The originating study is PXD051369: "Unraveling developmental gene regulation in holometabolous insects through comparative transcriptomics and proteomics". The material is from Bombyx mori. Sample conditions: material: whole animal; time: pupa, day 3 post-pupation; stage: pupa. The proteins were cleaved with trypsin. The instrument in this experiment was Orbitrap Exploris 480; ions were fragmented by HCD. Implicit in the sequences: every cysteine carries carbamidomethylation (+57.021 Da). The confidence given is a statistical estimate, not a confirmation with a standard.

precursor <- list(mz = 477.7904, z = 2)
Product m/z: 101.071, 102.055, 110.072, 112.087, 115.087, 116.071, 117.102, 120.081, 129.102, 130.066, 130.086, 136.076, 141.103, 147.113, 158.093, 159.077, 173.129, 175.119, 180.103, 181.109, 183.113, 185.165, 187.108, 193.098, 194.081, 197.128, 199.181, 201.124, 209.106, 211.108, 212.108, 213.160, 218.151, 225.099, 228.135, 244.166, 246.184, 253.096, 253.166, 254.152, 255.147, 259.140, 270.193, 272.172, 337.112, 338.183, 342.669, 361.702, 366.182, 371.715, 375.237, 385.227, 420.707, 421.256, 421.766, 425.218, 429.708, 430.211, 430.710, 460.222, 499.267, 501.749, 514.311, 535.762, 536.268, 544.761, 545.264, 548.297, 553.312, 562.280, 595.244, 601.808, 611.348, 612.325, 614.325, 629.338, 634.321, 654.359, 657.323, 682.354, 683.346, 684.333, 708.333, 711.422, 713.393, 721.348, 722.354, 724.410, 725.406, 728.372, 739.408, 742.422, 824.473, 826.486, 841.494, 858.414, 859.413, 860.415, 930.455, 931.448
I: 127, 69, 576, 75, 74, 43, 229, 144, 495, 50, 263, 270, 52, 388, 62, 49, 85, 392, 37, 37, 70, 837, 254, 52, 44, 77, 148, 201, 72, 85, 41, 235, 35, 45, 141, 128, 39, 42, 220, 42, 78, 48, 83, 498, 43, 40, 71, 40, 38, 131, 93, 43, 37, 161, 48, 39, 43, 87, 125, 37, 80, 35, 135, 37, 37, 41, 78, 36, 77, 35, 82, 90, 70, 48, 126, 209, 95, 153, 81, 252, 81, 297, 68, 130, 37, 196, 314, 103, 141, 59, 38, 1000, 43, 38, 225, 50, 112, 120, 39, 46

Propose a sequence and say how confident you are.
{"LVLDRNPK": 0.99}

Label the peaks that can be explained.
immonium R-17 at 112.09, y1-18 at 129.10, y1-17 at 130.09, y1 at 147.11, a2 at 185.17, b2 at 213.16, y2 at 244.17, y6^2+ at 371.72, LDRN internal at 499.27, y4 at 514.31, y5 at 629.34, b6 at 711.42, y6-18 at 724.41, y6 at 742.42, y7 at 841.49
Probably co-isolated: VQLSAAHSSGDVTR (3+, m/z 476.58): y1 at 175.12, b2 at 228.14, y3 at 375.24, y6 at 634.32, y7 at 721.35, y8 at 858.41